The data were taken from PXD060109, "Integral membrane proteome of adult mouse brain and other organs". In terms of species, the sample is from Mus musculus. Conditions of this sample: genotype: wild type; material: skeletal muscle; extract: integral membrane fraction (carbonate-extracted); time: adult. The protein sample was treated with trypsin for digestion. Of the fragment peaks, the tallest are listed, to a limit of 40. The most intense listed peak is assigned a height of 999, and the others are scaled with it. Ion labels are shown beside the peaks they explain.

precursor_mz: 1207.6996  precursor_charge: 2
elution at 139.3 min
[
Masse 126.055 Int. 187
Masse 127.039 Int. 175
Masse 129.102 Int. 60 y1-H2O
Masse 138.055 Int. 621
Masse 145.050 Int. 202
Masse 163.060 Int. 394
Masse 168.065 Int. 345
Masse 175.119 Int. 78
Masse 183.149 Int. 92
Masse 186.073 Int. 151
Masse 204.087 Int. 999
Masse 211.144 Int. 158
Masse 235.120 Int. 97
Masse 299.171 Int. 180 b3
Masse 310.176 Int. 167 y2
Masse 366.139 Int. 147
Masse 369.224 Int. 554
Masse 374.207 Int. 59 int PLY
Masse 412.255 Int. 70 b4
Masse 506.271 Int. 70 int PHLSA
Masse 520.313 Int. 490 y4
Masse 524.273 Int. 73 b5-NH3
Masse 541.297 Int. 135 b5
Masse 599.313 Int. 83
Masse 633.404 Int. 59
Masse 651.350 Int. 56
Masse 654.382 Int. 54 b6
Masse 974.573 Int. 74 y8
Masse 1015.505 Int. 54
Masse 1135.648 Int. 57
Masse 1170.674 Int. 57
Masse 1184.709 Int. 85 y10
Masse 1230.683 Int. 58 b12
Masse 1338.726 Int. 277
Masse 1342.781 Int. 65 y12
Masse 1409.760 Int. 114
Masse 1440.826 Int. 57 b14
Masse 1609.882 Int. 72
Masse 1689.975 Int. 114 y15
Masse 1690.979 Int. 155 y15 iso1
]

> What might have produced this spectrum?
ANLLEIAPHLSAPLPIMLPLYK
Estimated confidence: firm

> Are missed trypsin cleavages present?
Missed sites: 0.

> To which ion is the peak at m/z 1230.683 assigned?
For m/z 1230.683, the assignment is b12: the first 12 residues (ANLLEIAPHLSA), charge 1+.

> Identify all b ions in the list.
b3, b4, b5, b6, b12 and b14.

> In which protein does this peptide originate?
Glycerol-3-phosphate dehydrogenase, mitochondrial (Gpd2, Q64521), residues 145 to 166.